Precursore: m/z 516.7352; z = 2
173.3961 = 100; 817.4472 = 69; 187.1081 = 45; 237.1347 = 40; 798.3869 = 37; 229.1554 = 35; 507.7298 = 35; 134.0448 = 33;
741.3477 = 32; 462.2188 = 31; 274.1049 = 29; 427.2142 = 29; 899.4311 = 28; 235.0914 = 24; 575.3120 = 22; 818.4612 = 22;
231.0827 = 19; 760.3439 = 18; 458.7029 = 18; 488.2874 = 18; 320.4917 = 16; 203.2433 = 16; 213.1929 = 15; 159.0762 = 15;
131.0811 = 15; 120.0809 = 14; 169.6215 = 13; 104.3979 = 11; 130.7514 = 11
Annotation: 134.0448 -> y1 | 235.0914 -> y2 | 237.1347 -> b2 | 741.3477 -> b6 | 798.3869 -> b7 | 899.4311 -> b8 | 274.1049 -> y3-H2O | 507.7298 -> prec-H2O²⁺ | 120.0809 -> Imm-F
Proposed peptide: VHLDFEGTD (0.98)
Mods: none | Matched intensity: 34% | Bonds covered: 4 of 8 | Protein: Acetophenone carboxylase delta subunit (apc4, A0A0D8FXP2) | Residues: 273-281 | Termini: one end was not made by the enzyme

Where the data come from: The sample was sourced from Ferrimicrobium acidiphilum DSM 19497. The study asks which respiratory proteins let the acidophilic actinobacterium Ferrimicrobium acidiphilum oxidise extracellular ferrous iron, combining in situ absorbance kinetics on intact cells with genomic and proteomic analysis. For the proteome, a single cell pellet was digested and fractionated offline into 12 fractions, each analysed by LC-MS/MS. The protease used was trypsin. Precursors were fragmented using HCD; instrument: Orbitrap Fusion.